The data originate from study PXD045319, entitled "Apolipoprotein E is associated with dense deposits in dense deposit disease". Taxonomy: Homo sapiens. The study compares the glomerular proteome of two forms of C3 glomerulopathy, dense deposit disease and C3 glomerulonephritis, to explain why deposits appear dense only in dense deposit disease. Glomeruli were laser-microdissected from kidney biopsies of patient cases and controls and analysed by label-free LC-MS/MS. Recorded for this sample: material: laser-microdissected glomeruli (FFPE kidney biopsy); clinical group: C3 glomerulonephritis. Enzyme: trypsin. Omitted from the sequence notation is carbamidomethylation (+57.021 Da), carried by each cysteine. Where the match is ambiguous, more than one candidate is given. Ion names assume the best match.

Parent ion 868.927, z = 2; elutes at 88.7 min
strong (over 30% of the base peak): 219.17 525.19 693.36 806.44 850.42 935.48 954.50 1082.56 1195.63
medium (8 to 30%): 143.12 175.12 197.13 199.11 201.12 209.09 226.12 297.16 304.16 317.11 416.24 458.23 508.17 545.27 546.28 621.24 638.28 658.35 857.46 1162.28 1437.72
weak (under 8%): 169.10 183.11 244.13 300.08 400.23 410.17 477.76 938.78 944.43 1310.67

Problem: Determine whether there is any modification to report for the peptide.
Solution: No modification to report.

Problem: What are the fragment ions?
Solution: y1 +R at 175.12 | y2 +E at 304.16 | y4 +EI at 546.28 | y5 +F at 693.36 | y6 +I at 806.44 | y7 +E at 935.48 | y8 +F at 1082.56 | y9 +L at 1195.63 | y10 +D at 1310.67 | b2 +QP at 226.12 | y3-NH3 at 400.23 | b2-NH3 at 209.09 | b4-NH3 at 410.17 | b5-NH3 at 525.19 | b6-NH3 at 638.28 | internal SND at 317.11

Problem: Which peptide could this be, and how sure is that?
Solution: QPSNDLFEIFEIER (99%)

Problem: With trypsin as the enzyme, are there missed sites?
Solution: Zero missed sites.

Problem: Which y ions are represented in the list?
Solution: y1, y2, y4, y5, y6, y7, y8, y9 and y10.

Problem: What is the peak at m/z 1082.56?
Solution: Ion y8 is the peak at m/z 1082.56: the last 8 residues (FEIFEIER), charge 1+.